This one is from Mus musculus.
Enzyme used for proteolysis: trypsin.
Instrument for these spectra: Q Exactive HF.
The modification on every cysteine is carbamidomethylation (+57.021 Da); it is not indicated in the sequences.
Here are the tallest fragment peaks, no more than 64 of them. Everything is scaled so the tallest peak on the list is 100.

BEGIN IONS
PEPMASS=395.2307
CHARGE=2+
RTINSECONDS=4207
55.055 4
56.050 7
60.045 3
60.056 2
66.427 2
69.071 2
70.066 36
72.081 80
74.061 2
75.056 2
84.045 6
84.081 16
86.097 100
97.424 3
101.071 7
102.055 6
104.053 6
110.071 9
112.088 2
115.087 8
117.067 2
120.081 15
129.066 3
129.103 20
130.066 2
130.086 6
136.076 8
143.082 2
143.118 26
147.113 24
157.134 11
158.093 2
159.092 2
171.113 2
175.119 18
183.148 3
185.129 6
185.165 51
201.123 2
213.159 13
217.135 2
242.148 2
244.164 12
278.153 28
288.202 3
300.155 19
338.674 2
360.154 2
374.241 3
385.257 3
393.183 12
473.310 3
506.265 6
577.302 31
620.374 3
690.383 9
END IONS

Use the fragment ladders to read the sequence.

Precursor at m/z 395.2307 and 2+, hence neutral mass 788.447 Da.

y series, C-terminal residue first, counted from water plus a proton (19.018):
y1 147.113: +128.095 = K
y2 278.153: +131.040 = M
y3 393.183: +115.030 = D
y4 506.265: +113.082 = L/I
y5 577.302: +71.037 = A
y6 690.383: +113.081 = L/I
The gap from the last y ion to the whole peptide (MH+) is 99.07, which corresponds to V

The peptide assignment is VLAIDMK, for which the calculated mass is 788.447 Da. The mass differences alone cannot distinguish L from I.

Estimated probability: 99%
Assigned peaks: Imm-V (72.081) | Imm-K-NH3 (84.081) | Imm-L/I (86.097) | Imm-M (104.053) | y1-H2O (129.103) | y1-NH3 (130.086) | y1 (147.113) | internal-LA-CO (157.134) | internal-LA (185.129) | a2 (185.165) | b2 (213.159) | y2 (278.153) | internal-AID (300.155) | y3 (393.183) | y4 (506.265) | y5 (577.302) | y6 (690.383)